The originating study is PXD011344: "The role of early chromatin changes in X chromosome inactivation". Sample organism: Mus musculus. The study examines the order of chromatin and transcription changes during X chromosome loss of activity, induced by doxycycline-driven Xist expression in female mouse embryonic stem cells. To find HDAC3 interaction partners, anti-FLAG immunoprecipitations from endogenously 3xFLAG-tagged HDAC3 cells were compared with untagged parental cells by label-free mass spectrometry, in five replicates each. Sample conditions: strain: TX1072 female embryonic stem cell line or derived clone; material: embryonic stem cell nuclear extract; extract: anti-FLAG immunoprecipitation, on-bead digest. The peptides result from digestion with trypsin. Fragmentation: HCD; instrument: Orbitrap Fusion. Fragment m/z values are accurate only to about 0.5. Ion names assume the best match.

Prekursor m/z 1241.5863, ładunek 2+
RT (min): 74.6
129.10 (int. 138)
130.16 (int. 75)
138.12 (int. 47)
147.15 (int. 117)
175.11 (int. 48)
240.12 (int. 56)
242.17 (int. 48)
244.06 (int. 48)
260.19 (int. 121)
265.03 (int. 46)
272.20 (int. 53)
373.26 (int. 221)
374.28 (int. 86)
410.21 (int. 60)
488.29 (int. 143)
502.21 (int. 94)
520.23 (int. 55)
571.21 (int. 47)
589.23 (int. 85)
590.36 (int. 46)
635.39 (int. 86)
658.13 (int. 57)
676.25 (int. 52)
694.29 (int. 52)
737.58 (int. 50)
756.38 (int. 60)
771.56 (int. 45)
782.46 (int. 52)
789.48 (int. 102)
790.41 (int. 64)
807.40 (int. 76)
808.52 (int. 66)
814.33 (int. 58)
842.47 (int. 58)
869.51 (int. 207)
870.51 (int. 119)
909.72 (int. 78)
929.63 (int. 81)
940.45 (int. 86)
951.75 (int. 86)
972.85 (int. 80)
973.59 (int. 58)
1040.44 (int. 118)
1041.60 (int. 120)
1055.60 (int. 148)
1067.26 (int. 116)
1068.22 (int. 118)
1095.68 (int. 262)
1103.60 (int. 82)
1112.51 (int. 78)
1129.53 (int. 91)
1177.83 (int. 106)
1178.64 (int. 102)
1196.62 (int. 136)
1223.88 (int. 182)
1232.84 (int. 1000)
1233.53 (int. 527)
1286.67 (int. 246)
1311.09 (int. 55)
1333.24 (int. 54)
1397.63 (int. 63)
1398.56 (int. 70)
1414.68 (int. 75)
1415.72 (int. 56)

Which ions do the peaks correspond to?
147.15  y_1+ +K
260.19  y_2+ +L
373.26  y_3+ +L
488.29  y_4+ +D
635.39  y_5+ +F
782.46  y_6+ +F
869.51  y_7+ +S
1041.60  y_9+ +GD
1286.67  y_12+ +GTS
1414.68  y_13+ +Q
929.63  y_17++
972.85  y_18++ +S
1067.26  y_20++ +ST
1095.68  y_21++ +G
940.45  b_9+
1196.62  b_11+ +KQ
1055.60  b_20++
129.10  y_1-H2O+
242.17  y_2-H2O+
1397.63  y_13-NH3+
520.23  b_5-H2O+
694.29  b_7-H2O+
807.40  b_8-H2O+
265.03  a_2+
1040.44  a_10+
1232.84  precursor-H2O++
1233.53  precursor-NH3++
870.51  y_7+ isotope
1415.72  y_13+ isotope

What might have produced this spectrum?
EYGSTSSIDKQGTSGDSFFDLLK
Conf.: 0.99

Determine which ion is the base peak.
The peak at m/z 1232.84 is precursor-H2O++: the whole peptide after loss of water.

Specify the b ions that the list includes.
b9, b11 and b20.

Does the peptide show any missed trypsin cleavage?
Cleavage was missed after K10, for a total of 1.

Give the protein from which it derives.
Signal-induced proliferation-associated 1-like protein 1 (Sipa1l1, Q8C0T5), residues 205 to 227.